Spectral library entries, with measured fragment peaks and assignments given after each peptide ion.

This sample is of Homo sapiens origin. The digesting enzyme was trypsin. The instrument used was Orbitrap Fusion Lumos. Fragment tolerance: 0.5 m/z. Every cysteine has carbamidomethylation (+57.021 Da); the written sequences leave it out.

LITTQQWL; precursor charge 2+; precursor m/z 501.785
686.33 : 85 b6+i; 685.28 : 197 b6; 667.43 : 84; 650.37 : 70; 645.15 : 136; 623.23 : 117; 574.30 : 89 y4; 572.28 : 109; 567.36 : 72; 557.29 : 127 b5
539.26 : 94 b5-18; 526.78 : 78; 484.17 : 159; 483.11 : 85; 459.17 : 218; 446.45 : 117; 444.21 : 82; 443.30 : 70; 441.30 : 76; 429.09 : 126
428.16 : 169 y3-18; 426.18 : 136; 424.15 : 69; 414.10 : 89; 411.23 : 138 b4-18; 401.17 : 77 a4; 385.17 : 73; 362.40 : 73; 358.02 : 146; 356.60 : 69
348.17 : 82; 342.85 : 84; 331.08 : 120; 328.10 : 108 b3; 319.13 : 69; 318.10 : 239 y2; 315.13 : 74; 313.09 : 104; 302.14 : 82; 301.14 : 404
298.04 : 87; 287.30 : 75; 284.34 : 74; 272.12 : 72; 270.06 : 97; 257.05 : 217; 243.04 : 116; 240.12 : 102; 230.04 : 93; 227.08 : 420 b2
203.19 : 82; 200.09 : 91; 199.08 : 839 a2; 187.04 : 92; 185.00 : 122; 166.06 : 127; 160.01 : 83; 158.96 : 999 immonium W; 147.05 : 92; 132.99 : 89
132.10 : 434 y1; 130.01 : 160; 129.01 : 86; 120.02 : 167
Est. probability: 0.99